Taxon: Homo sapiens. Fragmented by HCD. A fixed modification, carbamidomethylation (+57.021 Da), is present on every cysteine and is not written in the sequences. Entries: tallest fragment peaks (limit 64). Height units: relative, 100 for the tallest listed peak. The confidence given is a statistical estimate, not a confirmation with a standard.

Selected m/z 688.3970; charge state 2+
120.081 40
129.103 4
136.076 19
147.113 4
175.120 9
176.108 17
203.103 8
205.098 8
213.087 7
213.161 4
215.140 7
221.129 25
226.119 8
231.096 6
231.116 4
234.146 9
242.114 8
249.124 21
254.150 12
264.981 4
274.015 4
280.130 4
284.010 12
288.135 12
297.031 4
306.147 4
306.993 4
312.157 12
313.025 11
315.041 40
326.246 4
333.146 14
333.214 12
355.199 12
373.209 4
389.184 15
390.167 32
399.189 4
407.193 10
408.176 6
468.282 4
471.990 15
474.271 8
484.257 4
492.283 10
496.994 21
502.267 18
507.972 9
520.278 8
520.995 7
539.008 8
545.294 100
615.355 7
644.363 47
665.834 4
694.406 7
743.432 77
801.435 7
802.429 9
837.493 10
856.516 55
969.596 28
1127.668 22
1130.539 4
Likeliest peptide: FTGTLIVVPDVSK (secure, 99%)
Calculated mass: 1374.7759 Da; Intensity explained: 61%
Peak assignments: 147.11 y1+ | 234.15 y2+ | 333.21 y3+ | 545.29 y5+ | 644.36 y6+ | 743.43 y7+ | 856.52 y8+ | 969.60 y9+ | 1127.67 y11+ | 249.12 b2+ | 306.15 b3+ | 407.19 b4+ | 520.28 b5+ | 129.10 y1-H2O+ | 231.12 b2-H2O+ | 288.14 b3-H2O+ | 389.18 b4-H2O+ | 502.27 b5-H2O+ | 615.36 b6-H2O+ | 221.13 a2+ | 492.28 a5+ | 213.09 internal PD | 213.16 internal IV | 215.14 internal TL | 312.16 internal VPD | 326.25 internal LIV | 373.21 internal TGTL | 399.19 internal PDVS | 120.08 immonium F